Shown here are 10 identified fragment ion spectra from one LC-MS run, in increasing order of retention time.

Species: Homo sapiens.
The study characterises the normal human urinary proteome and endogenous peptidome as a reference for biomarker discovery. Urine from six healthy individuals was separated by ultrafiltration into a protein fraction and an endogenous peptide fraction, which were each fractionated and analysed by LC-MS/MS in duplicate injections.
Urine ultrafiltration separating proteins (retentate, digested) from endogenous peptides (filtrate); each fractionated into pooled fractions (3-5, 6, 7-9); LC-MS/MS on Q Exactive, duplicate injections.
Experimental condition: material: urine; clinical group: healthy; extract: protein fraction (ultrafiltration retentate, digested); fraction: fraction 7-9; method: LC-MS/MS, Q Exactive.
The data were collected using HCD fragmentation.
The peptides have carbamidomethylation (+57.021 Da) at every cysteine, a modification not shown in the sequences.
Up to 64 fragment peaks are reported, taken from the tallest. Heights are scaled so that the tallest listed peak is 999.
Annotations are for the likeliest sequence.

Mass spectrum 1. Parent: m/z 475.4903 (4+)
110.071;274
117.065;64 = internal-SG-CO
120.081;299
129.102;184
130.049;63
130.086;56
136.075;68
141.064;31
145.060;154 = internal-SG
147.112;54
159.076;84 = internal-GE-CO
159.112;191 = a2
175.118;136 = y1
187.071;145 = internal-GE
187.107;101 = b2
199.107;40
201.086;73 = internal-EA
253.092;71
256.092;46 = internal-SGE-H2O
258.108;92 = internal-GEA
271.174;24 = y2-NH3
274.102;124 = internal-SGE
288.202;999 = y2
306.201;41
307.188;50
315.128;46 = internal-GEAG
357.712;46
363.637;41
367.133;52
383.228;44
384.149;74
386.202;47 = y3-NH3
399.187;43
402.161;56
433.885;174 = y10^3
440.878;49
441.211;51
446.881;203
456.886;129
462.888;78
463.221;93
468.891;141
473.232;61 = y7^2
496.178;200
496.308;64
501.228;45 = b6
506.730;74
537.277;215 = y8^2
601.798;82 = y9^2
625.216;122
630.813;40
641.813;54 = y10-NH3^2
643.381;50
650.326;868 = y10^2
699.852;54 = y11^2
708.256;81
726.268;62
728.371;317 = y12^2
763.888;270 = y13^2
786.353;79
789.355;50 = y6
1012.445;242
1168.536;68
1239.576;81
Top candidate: VSGEAGVPEKRPCEDLR
ID confidence: almost certain
Molecular formula: C78H131N25O28S
Precursor error: +0.3 ppm
Intensity explained: 56%
Cleavages seen: 11 of 16

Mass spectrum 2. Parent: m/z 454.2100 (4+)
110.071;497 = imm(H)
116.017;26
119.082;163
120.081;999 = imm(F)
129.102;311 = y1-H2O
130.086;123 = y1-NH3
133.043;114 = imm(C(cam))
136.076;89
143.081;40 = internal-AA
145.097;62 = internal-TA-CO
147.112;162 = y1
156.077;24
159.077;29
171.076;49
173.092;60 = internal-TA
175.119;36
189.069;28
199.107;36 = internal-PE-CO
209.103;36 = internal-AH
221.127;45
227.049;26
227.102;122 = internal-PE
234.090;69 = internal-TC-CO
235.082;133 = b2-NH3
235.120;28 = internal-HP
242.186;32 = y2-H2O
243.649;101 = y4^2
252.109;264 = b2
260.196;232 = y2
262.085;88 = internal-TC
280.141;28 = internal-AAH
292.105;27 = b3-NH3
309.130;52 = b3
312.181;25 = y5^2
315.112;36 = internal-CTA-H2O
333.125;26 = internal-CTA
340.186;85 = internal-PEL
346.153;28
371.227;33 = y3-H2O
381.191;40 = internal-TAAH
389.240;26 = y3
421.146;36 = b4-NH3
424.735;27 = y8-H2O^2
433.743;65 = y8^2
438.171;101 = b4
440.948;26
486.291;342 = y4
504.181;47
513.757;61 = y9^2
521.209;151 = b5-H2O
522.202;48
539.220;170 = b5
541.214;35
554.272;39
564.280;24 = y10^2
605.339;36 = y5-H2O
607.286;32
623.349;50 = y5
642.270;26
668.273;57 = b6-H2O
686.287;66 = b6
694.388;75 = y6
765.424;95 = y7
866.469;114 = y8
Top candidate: NHGETFTCTAAHPELK with an M+1 precursor
ID confidence: highly likely
Molecular formula: C77H117N23O26S
Intensity explained: 87%
Cleavages seen: 14 of 15

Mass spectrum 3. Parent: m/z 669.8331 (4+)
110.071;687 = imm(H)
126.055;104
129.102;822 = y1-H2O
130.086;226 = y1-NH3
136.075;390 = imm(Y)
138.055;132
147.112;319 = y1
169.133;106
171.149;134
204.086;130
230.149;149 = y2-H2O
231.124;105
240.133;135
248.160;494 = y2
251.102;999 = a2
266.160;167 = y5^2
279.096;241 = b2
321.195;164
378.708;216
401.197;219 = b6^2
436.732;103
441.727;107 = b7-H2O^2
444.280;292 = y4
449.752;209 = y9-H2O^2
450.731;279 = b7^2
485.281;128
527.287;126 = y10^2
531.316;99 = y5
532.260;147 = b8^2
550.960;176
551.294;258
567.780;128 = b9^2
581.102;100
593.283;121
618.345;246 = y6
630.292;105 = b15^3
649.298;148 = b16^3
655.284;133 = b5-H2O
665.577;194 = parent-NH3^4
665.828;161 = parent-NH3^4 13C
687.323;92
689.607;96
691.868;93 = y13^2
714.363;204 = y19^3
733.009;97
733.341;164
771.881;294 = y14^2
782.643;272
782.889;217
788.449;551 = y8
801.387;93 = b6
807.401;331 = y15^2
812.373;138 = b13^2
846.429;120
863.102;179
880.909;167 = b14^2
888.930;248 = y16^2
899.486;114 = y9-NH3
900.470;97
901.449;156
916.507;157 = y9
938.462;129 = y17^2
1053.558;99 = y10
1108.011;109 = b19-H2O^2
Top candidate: DYEKHKVYACEVTHQGLSSPVTK
ID confidence: almost certain
Molecular formula: C117H182N32O38S
Precursor error: +0.7 ppm
Intensity explained: 73%
Cleavages seen: 16 of 22

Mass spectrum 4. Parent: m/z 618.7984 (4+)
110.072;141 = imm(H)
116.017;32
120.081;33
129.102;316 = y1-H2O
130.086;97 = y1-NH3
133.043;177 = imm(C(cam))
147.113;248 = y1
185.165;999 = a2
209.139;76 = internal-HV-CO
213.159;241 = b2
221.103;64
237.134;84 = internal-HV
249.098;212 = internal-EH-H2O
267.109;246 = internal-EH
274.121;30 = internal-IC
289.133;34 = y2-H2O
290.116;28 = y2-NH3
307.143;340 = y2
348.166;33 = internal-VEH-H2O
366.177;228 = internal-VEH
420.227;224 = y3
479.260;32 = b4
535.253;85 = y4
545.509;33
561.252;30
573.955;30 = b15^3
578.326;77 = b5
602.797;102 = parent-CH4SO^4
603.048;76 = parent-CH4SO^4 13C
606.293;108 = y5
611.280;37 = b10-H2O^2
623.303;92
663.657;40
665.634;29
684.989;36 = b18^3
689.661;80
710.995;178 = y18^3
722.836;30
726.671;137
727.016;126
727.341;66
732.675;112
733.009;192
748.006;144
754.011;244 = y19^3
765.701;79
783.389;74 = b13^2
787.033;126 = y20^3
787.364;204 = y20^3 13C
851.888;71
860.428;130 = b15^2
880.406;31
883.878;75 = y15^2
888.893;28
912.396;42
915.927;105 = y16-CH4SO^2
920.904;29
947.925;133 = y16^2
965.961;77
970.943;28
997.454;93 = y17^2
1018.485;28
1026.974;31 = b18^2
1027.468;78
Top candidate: LVEHVKEECDRLGPGM(ox)ADICK
ID confidence: almost certain
Molecular formula: C102H170N30O35S3
Precursor error: +1.5 ppm
Intensity explained: 77%
Cleavages seen: 13 of 20

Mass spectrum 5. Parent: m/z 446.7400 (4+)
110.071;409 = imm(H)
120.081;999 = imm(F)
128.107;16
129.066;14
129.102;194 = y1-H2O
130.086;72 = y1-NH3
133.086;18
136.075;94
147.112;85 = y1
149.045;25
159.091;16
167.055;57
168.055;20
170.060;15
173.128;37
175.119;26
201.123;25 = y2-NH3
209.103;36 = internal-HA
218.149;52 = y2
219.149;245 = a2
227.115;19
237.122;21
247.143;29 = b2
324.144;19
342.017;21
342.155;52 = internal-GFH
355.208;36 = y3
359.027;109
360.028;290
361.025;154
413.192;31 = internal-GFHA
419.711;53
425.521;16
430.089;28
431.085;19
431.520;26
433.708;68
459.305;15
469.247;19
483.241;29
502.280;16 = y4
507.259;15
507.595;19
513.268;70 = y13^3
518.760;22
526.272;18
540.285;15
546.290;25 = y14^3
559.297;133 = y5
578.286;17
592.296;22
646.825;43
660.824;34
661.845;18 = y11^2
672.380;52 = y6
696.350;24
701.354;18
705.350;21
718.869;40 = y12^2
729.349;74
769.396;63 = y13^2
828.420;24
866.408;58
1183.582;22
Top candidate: FVTNERVEHIGFHAK
ID confidence: highly likely
Molecular formula: C81H122N24O22
Precursor error: +8.0 ppm
Intensity explained: 61%
Cleavages seen: 10 of 14

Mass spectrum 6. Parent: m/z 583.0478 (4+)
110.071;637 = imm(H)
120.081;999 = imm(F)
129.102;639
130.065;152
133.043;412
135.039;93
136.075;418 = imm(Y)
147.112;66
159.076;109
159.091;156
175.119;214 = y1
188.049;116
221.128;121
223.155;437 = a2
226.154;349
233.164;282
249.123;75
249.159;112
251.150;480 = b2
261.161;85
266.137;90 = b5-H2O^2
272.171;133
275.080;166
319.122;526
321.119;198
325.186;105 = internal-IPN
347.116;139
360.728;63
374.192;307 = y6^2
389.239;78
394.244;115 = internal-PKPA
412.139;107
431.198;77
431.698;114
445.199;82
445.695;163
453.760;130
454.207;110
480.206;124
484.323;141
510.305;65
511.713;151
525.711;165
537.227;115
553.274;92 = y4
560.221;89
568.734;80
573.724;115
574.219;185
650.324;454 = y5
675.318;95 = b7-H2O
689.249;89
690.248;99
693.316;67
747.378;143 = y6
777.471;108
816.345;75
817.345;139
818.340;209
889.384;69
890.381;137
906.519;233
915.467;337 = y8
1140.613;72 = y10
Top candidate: HIPNSGSFTFTPKPAPPSYQR
ID confidence: highly likely
Molecular formula: C107H157N29O30
Precursor error: -1.3 ppm
Intensity explained: 41%
Cleavages seen: 7 of 20

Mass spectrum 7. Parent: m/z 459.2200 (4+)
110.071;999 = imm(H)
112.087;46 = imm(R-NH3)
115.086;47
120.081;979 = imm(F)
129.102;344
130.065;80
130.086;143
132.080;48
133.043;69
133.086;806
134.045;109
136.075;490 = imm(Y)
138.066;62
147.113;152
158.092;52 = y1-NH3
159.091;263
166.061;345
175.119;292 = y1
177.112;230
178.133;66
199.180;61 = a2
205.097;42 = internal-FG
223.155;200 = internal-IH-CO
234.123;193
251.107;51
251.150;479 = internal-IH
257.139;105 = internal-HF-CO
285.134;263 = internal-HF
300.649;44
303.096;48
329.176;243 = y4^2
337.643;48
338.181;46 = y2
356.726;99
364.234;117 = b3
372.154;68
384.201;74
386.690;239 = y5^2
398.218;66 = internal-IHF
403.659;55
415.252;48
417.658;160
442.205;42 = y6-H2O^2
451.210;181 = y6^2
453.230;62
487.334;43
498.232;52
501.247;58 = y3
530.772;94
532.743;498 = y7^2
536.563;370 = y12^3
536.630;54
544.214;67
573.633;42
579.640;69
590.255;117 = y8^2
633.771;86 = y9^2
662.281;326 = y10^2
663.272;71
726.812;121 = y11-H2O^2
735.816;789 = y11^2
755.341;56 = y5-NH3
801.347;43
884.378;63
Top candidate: IIHFGSDYEDRYYR
ID confidence: almost certain
Molecular formula: C84H116N22O25
Precursor error: +1.5 ppm
Intensity explained: 63%
Cleavages seen: 12 of 13

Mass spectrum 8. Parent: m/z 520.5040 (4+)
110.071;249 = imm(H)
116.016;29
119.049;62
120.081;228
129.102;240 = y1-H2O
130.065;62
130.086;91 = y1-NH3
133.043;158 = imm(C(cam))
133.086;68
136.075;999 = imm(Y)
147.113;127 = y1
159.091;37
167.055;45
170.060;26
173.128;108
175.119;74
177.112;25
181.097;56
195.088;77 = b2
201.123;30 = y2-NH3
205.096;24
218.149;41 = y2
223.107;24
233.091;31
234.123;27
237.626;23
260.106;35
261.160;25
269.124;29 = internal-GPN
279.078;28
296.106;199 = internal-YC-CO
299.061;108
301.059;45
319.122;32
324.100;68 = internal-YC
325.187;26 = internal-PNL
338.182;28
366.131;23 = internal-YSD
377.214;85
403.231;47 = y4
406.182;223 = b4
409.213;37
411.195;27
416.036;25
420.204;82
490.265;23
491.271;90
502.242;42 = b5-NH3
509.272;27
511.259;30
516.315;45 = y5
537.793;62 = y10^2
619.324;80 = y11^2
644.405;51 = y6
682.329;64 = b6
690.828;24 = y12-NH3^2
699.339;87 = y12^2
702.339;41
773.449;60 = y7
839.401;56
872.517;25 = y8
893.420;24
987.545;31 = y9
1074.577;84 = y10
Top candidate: HGPNLYCYSDVEKLNAAK
ID confidence: almost certain
Molecular formula: C91H139N25O29S
Precursor error: -1.1 ppm
Intensity explained: 65%
Cleavages seen: 13 of 17

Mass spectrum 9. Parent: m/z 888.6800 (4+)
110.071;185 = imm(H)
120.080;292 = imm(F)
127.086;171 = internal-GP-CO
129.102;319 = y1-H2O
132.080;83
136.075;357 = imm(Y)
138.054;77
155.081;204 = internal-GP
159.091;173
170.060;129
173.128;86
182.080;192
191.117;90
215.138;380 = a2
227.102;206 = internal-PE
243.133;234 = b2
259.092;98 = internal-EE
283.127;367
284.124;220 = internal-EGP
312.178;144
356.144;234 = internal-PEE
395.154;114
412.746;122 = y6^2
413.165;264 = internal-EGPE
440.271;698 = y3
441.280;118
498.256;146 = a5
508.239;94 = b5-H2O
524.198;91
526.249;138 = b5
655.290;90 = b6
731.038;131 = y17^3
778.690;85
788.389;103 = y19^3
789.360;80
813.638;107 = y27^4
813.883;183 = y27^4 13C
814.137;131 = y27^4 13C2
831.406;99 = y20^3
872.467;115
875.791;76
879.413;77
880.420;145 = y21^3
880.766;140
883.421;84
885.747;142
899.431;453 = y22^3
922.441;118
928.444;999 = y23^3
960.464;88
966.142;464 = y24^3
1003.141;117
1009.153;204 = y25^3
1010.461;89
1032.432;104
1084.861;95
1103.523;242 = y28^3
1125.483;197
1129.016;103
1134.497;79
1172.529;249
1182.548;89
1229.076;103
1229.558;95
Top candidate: LEGPEEISGFEGDTVSLQCTYREELRDHRK with an M+1 precursor
ID confidence: highly likely
Molecular formula: C150H236N44O54S
Intensity explained: 66%
Cleavages seen: 12 of 29

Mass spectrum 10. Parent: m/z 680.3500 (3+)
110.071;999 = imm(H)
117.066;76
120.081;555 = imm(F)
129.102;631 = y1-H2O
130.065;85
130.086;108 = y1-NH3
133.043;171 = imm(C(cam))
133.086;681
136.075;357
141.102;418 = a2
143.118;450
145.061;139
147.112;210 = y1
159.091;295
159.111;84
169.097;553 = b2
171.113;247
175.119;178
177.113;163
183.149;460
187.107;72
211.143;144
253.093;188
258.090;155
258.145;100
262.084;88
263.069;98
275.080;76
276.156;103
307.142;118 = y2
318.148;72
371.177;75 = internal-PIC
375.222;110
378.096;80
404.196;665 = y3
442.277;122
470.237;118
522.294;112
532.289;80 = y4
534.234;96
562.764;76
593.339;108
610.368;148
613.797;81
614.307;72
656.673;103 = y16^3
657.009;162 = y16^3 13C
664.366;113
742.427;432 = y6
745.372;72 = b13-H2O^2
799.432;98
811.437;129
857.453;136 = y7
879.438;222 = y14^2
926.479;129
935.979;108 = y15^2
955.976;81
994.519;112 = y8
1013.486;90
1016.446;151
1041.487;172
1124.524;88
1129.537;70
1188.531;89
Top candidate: APICTLEFLHDPIKPCK
ID confidence: highly likely
Molecular formula: C92H147N23O25S2
Precursor error: -4.8 ppm
Intensity explained: 47%
Cleavages seen: 10 of 16